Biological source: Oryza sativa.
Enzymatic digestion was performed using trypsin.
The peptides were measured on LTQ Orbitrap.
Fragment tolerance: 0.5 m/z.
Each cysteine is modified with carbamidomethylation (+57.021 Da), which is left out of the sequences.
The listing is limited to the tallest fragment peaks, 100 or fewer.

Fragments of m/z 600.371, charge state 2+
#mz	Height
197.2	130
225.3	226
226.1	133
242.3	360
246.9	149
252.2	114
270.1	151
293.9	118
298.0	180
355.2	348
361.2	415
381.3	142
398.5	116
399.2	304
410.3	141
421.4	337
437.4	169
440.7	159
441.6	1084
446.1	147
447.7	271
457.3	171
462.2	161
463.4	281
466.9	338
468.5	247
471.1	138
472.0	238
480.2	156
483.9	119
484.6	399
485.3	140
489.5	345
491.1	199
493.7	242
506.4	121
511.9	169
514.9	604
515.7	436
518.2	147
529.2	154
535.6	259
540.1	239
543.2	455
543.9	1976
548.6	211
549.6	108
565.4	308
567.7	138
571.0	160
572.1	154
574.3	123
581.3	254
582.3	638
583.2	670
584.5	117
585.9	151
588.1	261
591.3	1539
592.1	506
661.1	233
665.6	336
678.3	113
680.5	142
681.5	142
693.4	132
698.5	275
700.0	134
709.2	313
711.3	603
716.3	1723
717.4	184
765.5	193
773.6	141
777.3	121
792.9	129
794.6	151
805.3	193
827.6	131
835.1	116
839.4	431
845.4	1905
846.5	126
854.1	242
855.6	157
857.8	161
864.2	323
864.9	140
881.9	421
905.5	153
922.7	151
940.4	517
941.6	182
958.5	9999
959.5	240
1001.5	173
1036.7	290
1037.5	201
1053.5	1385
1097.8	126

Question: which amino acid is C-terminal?
K, that is, lysine.

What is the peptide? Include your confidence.
1. LKLENLQTLK	0.99

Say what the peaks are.
958.5 = y(8), 543.9 = y(9) 2+, 845.4 = y(7), 716.3 = y(6), 591.3 = precursor-H2O 2+, 1053.5 = b(9), 711.3 = b(6), 839.4 = b(7), 361.2 = y(3), 355.2 = b(3), 581.3 = b(5)-NH3, 959.5 = y(8) iso1, 717.4 = y(6) iso1, 846.5 = y(7) iso1

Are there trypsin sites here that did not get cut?
No cut occurred after K2, so the count is 1.

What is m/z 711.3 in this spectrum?
For m/z 711.3, the assignment is b(6): the first 6 residues (LKLENL), charge 1+.

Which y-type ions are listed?
y3, y6, y7, y8 and y9.